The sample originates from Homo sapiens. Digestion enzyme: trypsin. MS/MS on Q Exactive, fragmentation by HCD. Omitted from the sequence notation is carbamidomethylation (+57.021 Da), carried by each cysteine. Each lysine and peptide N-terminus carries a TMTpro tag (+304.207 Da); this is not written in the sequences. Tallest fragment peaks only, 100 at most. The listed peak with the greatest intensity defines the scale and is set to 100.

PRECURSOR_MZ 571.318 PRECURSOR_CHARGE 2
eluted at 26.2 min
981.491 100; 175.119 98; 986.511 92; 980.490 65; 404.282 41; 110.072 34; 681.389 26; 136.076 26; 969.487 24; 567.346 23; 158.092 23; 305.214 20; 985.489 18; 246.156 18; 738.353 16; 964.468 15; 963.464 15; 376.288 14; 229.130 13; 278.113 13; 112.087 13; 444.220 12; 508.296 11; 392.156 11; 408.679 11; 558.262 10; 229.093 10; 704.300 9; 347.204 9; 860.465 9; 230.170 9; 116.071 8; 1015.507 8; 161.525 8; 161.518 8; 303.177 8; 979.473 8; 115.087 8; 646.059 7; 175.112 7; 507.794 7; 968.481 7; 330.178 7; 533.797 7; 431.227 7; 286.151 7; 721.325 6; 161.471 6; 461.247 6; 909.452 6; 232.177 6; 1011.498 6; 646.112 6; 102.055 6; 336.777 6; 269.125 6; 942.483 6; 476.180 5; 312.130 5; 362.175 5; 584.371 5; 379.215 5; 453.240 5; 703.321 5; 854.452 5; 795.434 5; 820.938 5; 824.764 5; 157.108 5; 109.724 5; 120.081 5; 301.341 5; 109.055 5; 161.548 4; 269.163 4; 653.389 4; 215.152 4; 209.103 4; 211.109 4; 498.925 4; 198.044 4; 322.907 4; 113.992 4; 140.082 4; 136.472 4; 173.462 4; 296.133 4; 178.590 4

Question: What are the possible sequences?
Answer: {"VYNNTAR": "99%"}

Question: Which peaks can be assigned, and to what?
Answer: 175.119 is y1; 404.282 is b1; 681.389 is b3; 136.076 is immonium Y; 567.346 is b2; 158.092 is y1-NH3; 305.214 is whole tag; 246.156 is y2; 738.353 is y6; 376.288 is a1; 229.130 is y2-NH3; 112.087 is immonium R-NH3; 444.220 is y4-NH3; 392.156 is int(YNN); 558.262 is y5-NH3; 347.204 is y3; 330.178 is y3-NH3; 721.325 is y6-NH3; 461.247 is y4; 795.434 is b4; 157.108 is y1-H2O; 653.389 is a3

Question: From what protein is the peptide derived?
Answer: Ribonucleoside-diphosphate reductase large subunit (RRM1, P23921), residues 278 to 284.

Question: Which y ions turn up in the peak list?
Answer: y1, y2, y3, y4 and y6.

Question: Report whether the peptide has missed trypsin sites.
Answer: There are none.

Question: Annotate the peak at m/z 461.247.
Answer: The signal at m/z 461.247 corresponds to y4, namely the last 4 residues (NTAR), charge 1+.